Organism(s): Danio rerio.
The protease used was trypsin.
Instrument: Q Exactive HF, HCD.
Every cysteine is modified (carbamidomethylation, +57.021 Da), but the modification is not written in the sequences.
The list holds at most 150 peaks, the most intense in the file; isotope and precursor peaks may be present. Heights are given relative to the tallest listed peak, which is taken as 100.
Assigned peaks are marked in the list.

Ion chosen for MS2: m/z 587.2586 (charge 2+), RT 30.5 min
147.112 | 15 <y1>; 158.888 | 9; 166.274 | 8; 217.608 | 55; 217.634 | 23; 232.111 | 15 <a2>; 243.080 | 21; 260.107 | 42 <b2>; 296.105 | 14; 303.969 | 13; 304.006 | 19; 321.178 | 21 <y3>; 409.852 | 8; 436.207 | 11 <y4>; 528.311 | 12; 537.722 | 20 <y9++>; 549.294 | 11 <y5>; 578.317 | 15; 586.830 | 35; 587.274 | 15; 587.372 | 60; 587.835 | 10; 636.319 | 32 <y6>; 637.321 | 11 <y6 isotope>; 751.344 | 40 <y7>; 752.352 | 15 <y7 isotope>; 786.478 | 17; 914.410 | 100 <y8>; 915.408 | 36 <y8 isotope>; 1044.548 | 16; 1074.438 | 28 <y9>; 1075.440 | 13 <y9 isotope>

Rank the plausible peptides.
VCYDSLDSSK
Est. probability: 99%
Also possible: none

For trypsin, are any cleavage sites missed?
No, none.

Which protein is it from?
Peripherin-2 (prph2a, Q66HW7), residues 81 to 90.